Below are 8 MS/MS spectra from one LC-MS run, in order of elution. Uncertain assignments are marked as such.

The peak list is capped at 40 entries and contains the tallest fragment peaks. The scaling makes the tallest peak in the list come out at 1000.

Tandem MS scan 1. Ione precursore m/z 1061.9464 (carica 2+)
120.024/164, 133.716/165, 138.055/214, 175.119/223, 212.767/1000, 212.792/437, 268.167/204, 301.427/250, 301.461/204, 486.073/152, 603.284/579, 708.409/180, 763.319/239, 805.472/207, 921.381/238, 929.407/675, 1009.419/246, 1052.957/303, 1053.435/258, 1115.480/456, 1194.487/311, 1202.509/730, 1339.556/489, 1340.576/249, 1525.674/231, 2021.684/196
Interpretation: FEYSAWHSGEPNN[Deamidated]GGNAER, good, 90%
Chemical formula: C91H123N27O33
Intensity explained: 52%
Protein match: Ladderlectin (eslec, A0AC58JG59)
Residues whose order the peaks leave open: F1-A5, G9-E10, P11-N13, G14-E18
Peak identities: y(1) 175.12; y(6) 603.28; y(14)²⁺ 763.32; b(7) 921.38; y(9) 929.41; precursor-H2O²⁺ 1052.96; precursor-NH3²⁺ 1053.44; y(11) 1115.48; b(10) 1194.49; y(12) 1202.51; y(13) 1339.56

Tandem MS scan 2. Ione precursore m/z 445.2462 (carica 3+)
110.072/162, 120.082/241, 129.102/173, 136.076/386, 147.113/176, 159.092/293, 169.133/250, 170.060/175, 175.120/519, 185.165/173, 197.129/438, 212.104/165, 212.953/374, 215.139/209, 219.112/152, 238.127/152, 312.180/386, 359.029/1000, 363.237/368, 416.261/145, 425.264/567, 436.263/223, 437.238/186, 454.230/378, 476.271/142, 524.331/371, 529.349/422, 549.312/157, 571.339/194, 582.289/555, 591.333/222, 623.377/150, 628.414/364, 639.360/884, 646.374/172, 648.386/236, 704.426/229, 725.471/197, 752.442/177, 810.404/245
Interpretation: QT[Dehydrated]LEQIDVIHR, tentative, 45% / QTLE[Dehydrated]QIDVIHR, tentative, 40%
The peaks do not settle the modification site.
Protein match: Dipeptidase (dpep1, F1QFU9)
Peak identities (first sequence): imm(H) 110.07; y(1) 175.12; b(2) 212.10; y(2) 312.18; y(3) 425.26; b(4) 454.23; y(4) 524.33; b(5) 582.29; y(5) 639.36; y(6) 752.44; b(7) 810.40

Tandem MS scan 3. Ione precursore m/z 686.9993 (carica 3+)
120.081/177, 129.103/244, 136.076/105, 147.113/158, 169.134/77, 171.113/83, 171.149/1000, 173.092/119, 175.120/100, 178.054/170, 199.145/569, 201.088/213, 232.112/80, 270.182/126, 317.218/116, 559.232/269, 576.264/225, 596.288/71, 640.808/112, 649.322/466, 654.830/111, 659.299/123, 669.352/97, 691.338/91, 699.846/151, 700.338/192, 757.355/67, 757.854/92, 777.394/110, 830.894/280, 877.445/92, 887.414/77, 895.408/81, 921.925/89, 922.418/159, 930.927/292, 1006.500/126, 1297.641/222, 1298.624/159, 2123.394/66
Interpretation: VVAEFDTPGHTQSW[Oxidation]GNGIK, fair, 70%
Peak identities: imm(F) 120.08; y(1)-H2O 129.10; y(1) 147.11; internal VA 171.11; a(2) 171.15; internal AE-CO 173.09; b(2) 199.15; internal AE 201.09; b(3) 270.18; y(3) 317.22; y(12)-NH3²⁺ 640.81; y(12)²⁺ 649.32; y(13)-NH3²⁺ 691.34; y(13)²⁺ 699.85; y(14)²⁺ 757.36; y(14)²⁺ iso1 757.85; y(7) 777.39; y(15)²⁺ 830.89; y(16)²⁺ 895.41; y(17)-H2O²⁺ 921.93; y(17)-NH3²⁺ 922.42; y(17)²⁺ 930.93; y(9) 1006.50; y(12) 1297.64

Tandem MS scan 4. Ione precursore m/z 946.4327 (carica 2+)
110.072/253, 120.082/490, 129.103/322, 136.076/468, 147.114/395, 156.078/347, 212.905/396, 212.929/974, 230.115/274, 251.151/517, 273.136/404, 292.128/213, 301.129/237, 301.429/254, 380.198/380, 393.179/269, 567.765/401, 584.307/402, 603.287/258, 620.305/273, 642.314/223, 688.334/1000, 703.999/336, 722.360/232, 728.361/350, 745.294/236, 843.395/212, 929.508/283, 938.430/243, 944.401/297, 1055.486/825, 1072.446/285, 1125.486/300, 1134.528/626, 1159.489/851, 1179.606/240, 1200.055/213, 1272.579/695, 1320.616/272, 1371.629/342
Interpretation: SGFTQVLSQAQSHDYSH, firm, 99%
Chemical formula: C81H118N24O29
Intensity explained: 34%
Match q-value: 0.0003
Protein match: N-acetyl-D-glucosamine kinase (nagk, A0A0R4IUJ5)
Residues whose order the peaks leave open: S1-F3, A10-Q11, S12-S16
Peak identities: imm(H) 110.07; imm(F) 120.08; imm(Y) 136.08; y(1) 156.08; b(3) 292.13; b(4) 393.18; b(6)-NH3 603.29; b(6) 620.31; y(6) 745.29; y(8) 944.40; y(9) 1072.45; y(10) 1159.49; y(11) 1272.58; y(12) 1371.63

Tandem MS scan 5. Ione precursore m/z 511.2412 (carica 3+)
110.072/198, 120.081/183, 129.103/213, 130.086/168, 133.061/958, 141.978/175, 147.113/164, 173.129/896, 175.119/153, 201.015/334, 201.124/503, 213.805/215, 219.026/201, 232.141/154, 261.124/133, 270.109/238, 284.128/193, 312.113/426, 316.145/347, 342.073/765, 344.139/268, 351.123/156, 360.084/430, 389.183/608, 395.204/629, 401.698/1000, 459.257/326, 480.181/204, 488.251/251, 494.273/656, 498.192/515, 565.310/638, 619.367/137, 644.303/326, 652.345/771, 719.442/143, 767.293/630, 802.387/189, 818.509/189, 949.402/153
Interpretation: [Carbamyl]-HMWPGDLSAVYGR, fair, 75%
Peak identities: imm(H) 110.07; y(1) 175.12; y(2) 232.14; internal PGD 270.11; b(2) 312.11; y(3) 395.20; b(3)-H2O 480.18; y(4) 494.27; b(3) 498.19; y(5) 565.31; y(6) 652.35; b(6) 767.29; b(8)-H2O 949.40

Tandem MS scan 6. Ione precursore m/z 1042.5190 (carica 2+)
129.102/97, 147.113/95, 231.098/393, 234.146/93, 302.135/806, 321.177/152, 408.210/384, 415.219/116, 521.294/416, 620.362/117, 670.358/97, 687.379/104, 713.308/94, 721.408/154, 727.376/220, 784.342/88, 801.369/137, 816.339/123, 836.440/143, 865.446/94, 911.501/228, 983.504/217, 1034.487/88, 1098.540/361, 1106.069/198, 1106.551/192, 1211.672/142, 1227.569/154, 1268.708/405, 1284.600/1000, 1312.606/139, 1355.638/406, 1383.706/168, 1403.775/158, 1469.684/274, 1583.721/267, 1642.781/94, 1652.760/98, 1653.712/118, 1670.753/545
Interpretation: ISNQEEDPFIAIH[Carbamidomethyl]ADSKL, speculative, 20% / ISNQEEDPFIAIHAD[Carbamidomethyl]SKL, speculative, 10% / ISNQEEDPFIAIHADSK[Carbamidomethyl]L, speculative, 10%
The peaks do not settle the modification site.
Peak identities (first sequence): y(6) 727.38; b(7) 816.34; y(8) 911.50; b(11)-NH3 1227.57; y(11) 1268.71

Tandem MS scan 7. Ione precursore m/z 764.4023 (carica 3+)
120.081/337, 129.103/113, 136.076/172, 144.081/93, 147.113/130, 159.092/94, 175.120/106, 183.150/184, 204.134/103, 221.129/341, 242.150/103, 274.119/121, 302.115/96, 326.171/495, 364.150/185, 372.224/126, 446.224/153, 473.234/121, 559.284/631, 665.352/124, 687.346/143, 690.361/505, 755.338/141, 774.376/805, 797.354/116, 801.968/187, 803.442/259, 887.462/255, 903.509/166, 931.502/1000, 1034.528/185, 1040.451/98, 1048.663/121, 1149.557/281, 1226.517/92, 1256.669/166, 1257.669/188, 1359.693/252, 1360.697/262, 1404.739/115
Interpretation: RLYGAELQPLDFISQPEASR at M+1, firm, 99%
Chemical formula: C102H160N28O32
Intensity explained: 69%
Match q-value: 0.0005
Protein match: Serpin B6 (serpinb1l3, Q7T309)
Residues whose order the peaks leave open: R1-E6, P9-L10, P16-S19
Peak identities: imm(F) 120.08; imm(Y) 136.08; y(1) 175.12; internal LQ 242.15; internal PLD 326.17; y(5) 559.28; y(6) 687.35; b(6) 690.36; y(7) 774.38; b(7) 803.44; y(8) 887.46; a(8) 903.51; b(8) 931.50; y(9) 1034.53; y(10) 1149.56; b(11) 1256.67; b(11) iso1 1257.67; y(12) 1359.69; y(12) iso1 1360.70

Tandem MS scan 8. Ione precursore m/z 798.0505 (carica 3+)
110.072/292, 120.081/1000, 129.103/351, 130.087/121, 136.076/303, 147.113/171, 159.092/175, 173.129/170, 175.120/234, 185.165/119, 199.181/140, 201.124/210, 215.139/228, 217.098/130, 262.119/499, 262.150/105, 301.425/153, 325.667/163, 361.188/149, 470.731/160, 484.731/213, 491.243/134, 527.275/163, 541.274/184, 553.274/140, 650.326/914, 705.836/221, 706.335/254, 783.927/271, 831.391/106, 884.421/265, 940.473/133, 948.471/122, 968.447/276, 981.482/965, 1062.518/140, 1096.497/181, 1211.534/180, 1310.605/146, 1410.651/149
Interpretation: FNVFHWHIVDDPSFPYQSR at M+1, firm, 99%
Chemical formula: C114H151N29O29
Intensity explained: 72%
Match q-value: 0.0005
Protein match: Beta-hexosaminidase (hexa, A0A8M9PGT9)
Residues whose order the peaks leave open: F1-N2, F4-W6, S13-F14, Y16-Q17
Peak identities: imm(H) 110.07; imm(F) 120.08; imm(Y) 136.08; imm(W) 159.09; y(1) 175.12; b(2) 262.12; y(2) 262.15; y(5)²⁺ 325.67; b(3) 361.19; b(7)²⁺ 484.73; y(8)²⁺ 491.24; b(8)²⁺ 541.27; y(4) 553.27; y(5) 650.33; b(11)²⁺ 705.84; b(11)²⁺ iso1 706.34; b(6) 831.39; y(7) 884.42; b(7) 968.45; y(8) 981.48; y(9) 1096.50; y(10) 1211.53; y(11) 1310.61; b(11) 1410.65

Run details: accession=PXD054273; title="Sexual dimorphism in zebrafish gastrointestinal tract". Organism(s): Danio rerio. GI tract homogenized in 1% SDS with sonication; proteins run ~2 cm into 12% SDS-PAGE, in-gel reduction, alkylation and trypsin digestion; peptides extracted with formic acid/acetonitrile; label-free LC-MS/MS on Q Exactive HF. Protease: trypsin. Spectra from Q Exactive HF, fragmentation method HCD.